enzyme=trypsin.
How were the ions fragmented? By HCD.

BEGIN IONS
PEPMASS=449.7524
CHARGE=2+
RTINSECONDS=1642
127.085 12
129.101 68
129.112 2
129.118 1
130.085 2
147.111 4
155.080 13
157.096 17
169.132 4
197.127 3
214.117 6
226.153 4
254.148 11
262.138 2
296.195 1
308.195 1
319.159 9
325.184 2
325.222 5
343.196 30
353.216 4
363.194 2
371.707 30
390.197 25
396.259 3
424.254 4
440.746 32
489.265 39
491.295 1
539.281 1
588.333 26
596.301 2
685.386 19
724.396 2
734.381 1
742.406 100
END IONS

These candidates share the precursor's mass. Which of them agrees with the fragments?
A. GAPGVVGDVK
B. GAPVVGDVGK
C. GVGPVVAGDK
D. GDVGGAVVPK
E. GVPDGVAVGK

The answer is C. Match counts for b and y ions: 1 for A, 4 for B, 12 for C, 1 for D and 6 for E.

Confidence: 99%
Fragment ions:
y1	147.111
y2	262.138
y3	319.159
y4	390.197
y5	489.265
y6	588.333
y7	685.386
y7^2	343.196
y8	742.406
y8^2	371.707
b2	157.096
b3	214.117
y1-NH3	130.085
y8-H2O	724.396
y8-NH3^2	363.194
b6-H2O	491.295
b9-H2O	734.381
a2	129.101
precursor-H2O^2	440.746
internal GP-CO	127.085
internal GP	155.080
internal PV-CO	169.132
internal PV	197.127
internal VGP	254.148
internal PVV	296.195
internal VGPV	353.216
internal PVVAG	424.254
internal PVVAGD	539.281